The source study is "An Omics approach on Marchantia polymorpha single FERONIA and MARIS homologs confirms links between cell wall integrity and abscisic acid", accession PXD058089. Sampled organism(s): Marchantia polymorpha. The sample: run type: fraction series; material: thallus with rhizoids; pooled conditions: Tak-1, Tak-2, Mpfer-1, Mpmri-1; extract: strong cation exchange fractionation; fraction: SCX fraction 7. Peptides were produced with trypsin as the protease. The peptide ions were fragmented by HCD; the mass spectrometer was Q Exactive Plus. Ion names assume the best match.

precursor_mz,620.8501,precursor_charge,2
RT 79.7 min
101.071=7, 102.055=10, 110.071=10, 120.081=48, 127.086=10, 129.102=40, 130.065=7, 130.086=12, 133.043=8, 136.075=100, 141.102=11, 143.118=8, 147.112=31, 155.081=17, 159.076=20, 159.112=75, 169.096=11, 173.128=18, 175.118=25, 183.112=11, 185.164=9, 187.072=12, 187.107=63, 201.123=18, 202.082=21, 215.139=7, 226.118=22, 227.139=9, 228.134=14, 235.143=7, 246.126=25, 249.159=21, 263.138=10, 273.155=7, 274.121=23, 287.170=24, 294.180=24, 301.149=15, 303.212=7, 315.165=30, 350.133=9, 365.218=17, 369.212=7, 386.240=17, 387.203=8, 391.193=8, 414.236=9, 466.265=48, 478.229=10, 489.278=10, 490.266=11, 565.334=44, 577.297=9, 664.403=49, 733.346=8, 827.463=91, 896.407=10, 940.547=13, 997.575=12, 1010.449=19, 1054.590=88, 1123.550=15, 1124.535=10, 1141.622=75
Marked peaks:
* 136.075 = Y immonium
* 827.463 = y7
* 1054.590 = y10
* 1141.622 = y11
* 159.112 = a2
* 187.107 = b2
* 664.403 = y6
* 466.265 = y4
* 120.081 = F immonium
* 565.334 = y5
* 129.102 = y1-18
* 147.112 = y1
* 315.165 = int. SGGL
* 294.180 = y2
* 226.118 = b3-18
* 202.082 = int. SGG
* 201.123 = int. VT
* 173.128 = int. VT-28
* 365.218 = y3
* 386.240 = a5
* 301.149 = b4
* 228.134 = int. GGL
* 940.547 = y8
* 130.086 = y1-17
* 997.575 = y9
* 183.112 = int. VT-18
* 169.096 = b2-18
* 263.138 = int. YV
* 414.236 = b5
* 577.297 = b6
* 273.155 = a4
* 235.143 = int. YV-28
Interpretation: VSGGLYVVTAFK [near certain, 99%]
Modifications: none
Calculated mass: 1239.6863 Da
Intensity explained: 73%
Bond coverage: 11 of 11
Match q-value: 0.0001
Taxon: Marchantia polymorpha
Neutral mass: 1239.686 Da
Residues the ladder does not order: none